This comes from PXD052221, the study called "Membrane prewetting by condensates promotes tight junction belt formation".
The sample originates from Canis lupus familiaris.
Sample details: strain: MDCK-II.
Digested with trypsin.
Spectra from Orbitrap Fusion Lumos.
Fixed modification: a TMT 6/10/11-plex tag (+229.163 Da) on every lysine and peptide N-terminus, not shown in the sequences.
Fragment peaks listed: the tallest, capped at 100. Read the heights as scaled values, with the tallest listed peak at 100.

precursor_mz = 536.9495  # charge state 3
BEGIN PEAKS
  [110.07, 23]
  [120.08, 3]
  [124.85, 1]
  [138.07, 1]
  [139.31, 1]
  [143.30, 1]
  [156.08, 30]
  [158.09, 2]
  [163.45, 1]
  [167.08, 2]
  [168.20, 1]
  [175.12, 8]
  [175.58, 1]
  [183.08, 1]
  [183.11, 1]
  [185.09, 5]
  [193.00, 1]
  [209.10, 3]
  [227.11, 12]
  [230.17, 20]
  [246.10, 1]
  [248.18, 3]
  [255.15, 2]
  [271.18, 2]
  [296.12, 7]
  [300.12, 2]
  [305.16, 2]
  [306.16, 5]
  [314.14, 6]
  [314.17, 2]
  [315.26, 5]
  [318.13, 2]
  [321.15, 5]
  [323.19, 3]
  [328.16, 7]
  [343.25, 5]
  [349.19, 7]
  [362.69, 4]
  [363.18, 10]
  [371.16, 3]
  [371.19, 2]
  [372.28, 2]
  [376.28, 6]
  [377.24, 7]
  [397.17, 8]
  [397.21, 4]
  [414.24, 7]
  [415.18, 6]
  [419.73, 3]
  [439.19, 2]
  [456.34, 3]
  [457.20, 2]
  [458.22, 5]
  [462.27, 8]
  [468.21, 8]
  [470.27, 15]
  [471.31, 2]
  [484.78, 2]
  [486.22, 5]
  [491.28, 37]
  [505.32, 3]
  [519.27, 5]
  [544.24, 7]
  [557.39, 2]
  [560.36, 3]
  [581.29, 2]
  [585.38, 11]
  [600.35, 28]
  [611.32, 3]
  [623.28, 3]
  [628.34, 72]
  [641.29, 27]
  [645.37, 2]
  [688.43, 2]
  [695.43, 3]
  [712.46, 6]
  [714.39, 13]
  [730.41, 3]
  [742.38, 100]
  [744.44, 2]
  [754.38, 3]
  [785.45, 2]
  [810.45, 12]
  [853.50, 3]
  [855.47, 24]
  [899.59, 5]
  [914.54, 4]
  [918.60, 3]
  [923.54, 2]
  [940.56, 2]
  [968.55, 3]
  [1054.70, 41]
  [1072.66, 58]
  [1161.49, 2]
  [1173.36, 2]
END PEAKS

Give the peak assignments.
156.08 = y1 +H | 227.11 = y2 +A | 328.16 = y3 +T | 457.20 = y4 +E | 544.24 = y5 +S | 641.29 = y6 +P | 321.15 = y6++ | 754.38 = y7 +L | 377.24 = b1 +F | 491.28 = b2 +N | 628.34 = b3 +H | 742.38 = b4 +N | 855.47 = b5 +L | 968.55 = b6 +L | 484.78 = b6++ | 138.07 = y1-H2O | 209.10 = y2-H2O | 439.19 = y4-H2O | 623.28 = y6-H2O | 611.32 = b3-NH3 | 306.16 = b3-NH3++ | 362.69 = b4-H2O++ | 363.18 = b4-NH3++ | 419.73 = b5-NH3++ | 600.35 = a3 | 714.39 = a4 | 940.56 = a6 | 167.08 = int(PS-H2O) | 185.09 = int(PS) | 296.12 = int(PSE-H2O) | 300.12 = int(SET-H2O) | 314.14 = int(PSE) | 318.13 = int(SET) | 415.18 = int(PSET) | 486.22 = int(PSETA) | 110.07 = Imm-H | 120.08 = Imm-F | 230.17 = tag ion

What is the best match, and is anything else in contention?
{"FNHNLLPSETAH": 0.99}

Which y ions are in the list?
y1, y2, y3, y4, y5, y6 and y7.